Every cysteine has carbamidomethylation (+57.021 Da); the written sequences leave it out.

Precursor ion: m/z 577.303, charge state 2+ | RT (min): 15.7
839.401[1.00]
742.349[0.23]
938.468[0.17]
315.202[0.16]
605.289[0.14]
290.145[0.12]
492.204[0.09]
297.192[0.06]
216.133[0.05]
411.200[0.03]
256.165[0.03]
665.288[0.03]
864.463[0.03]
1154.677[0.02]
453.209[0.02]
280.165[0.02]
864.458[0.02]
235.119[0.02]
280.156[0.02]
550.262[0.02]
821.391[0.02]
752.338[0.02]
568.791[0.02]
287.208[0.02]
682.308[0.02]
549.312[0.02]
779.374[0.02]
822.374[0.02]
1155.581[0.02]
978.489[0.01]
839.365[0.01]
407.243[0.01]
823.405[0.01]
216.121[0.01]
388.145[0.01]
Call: SKVPHLSDDR
Chance of being right: 99%
Mods: none; Elemental formula: C48H80N16O17; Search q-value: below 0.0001
Peak labels:
216.133 → b2
235.119 → internal PH
287.208 → a3
290.145 → y2
297.192 → b3-H2O
315.202 → b3
388.145 → y3-NH3
411.200 → y7-H2O(2+)
453.209 → internal HLSD
492.204 → y4
549.312 → b5
550.262 → internal PHLSD
568.791 → prec-NH3(2+)
605.289 → y5
665.288 → internal PHLSDD
742.349 → y6
821.391 → y7-H2O
822.374 → y7-NH3
839.401 → y7
864.458 → b8
938.468 → y8

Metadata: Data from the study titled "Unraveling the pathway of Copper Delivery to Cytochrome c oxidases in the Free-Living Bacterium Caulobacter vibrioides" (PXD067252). Sample organism: Caulobacter vibrioides NA1000. Experimental condition: strain: NA1000; material: whole cells. The peptides result from digestion with trypsin. MS/MS acquired on timsTOF Pro.